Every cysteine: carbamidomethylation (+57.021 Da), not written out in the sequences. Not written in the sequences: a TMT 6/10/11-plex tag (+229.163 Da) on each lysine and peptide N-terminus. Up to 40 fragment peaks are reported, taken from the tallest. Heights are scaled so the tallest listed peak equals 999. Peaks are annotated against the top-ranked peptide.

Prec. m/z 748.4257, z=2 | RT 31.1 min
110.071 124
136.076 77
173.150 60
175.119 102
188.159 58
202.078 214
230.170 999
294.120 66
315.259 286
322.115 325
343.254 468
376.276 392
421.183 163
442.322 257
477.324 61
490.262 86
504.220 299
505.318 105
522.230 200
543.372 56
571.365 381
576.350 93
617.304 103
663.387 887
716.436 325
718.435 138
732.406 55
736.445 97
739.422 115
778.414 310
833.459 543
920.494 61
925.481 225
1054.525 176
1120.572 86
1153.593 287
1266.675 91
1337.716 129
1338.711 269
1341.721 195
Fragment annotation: 376.276 is y1 +K; 505.318 is y2 +E; 576.350 is y3 +A; 663.387 is y4 +S; 778.414 is y5 +N[Deamidated]; 925.481 is y6 +F; 1054.525 is y7 +E; 1153.593 is y8 +V; 343.254 is b1 +I; 442.322 is b2 +V; 571.365 is b3 +E; 718.435 is b4 +F; 833.459 is b5 +N[Deamidated]; 920.494 is b6 +S; 1120.572 is b8 +AE; 315.259 is a1; 543.372 is a3; 739.422 is p-H2O 2+; 230.170 is intact tag
Rank 1: IVEFN[Deamidated]SAEK (confidence 0.99)
PTMs: deamidation on N5
Mass error: +2.2 ppm
Share of listed intensity explained: 65%
Bonds covered: 8 of 8
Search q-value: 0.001
Neutral mass: 1494.837 Da
Order not fixed by the main ion series: none

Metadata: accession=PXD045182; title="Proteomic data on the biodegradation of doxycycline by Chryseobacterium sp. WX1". The material is from Chryseobacterium sp. P567. The sample: strain: WX1; material: cells; time: 24 h; medium: doxycycline degradation medium. Digestion was done with trypsin. Acquired on Orbitrap Exploris 480 with HCD.